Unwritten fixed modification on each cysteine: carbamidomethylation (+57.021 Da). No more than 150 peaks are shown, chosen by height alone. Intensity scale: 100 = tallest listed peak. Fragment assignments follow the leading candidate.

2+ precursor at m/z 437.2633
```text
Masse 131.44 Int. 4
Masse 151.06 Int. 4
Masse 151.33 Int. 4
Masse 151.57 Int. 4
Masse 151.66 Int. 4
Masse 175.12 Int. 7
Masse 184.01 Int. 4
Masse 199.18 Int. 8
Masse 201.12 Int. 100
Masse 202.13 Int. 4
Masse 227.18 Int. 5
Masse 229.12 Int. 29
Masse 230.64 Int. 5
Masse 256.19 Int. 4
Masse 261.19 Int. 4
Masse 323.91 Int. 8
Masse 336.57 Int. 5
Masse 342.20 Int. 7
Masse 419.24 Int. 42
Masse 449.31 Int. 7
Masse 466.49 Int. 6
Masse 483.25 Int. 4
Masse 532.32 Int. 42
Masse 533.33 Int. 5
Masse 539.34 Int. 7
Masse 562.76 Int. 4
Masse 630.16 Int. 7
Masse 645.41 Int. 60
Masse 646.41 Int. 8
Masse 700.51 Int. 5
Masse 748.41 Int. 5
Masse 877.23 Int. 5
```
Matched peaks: y1 +R (175.12) | y3 +PF (419.24) | y4 +L (532.32) | y5 +I (645.41) | b2 +DI (229.12) | b3 +I (342.20) | a2 (201.12) | internal II-CO (199.18) | internal II (227.18) | a2 iso1 (202.13) | y4 iso1 (533.33) | y5 iso1 (646.41)
Candidate: DIILPFR
Conf.: 60%
Other candidates: none of these 40%
Neutral mass: 872.512 Da

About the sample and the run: The sample comes from Mus musculus. The study asks how exercise training changes the proteins secreted by skeletal muscle and adipose tissue in obese male mice. Explants of extensor digitorum longus and soleus muscle, visceral and subcutaneous fat from sedentary and exercise-trained obese mice were incubated in serum-free medium, and the conditioned medium was analysed by proteomics. Sample conditions: material: visceral (epididymal) adipose tissue explant secretome; treatment: exercise training; health: obese; medium: EX-CELL 325 PF CHO serum-free medium. Digestion protease: trypsin.